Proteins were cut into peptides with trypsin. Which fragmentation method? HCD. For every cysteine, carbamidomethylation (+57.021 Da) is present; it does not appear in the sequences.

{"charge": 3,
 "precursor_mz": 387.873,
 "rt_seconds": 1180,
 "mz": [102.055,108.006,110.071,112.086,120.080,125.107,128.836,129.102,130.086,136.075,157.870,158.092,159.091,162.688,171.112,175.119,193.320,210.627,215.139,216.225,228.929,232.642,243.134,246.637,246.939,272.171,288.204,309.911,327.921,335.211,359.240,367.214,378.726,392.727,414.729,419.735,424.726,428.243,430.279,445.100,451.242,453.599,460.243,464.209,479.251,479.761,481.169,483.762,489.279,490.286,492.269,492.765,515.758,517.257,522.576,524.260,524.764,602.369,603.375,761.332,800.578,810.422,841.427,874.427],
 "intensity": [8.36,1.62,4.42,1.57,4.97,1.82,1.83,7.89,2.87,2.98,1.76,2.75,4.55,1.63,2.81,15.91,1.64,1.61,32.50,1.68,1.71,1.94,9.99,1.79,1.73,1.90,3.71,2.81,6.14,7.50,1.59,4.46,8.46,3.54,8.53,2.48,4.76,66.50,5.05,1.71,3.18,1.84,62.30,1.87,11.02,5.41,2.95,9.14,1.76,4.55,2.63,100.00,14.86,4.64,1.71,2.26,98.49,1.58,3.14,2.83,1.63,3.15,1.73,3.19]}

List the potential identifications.
LEADRM(+15.99)AALR
Conf.: 0.99

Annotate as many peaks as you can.
102.055 E immonium, 112.086 R-NH3 immonium, 158.092 y1-NH3+, 175.119 y1+, 215.139 a2+, 243.134 b2+, 288.204 y2+, 335.211 y6-CH4SO++, 359.240 y3+, 367.214 y6++, 392.727 y7-CH4SO++, 424.726 y7++, 428.243 y8-CH4SO++, 430.279 y4+, 451.242 y8-H2O++, 460.243 y8++, 492.765 y9-CH4SO++, 515.758 y9-H2O++, 524.764 y9++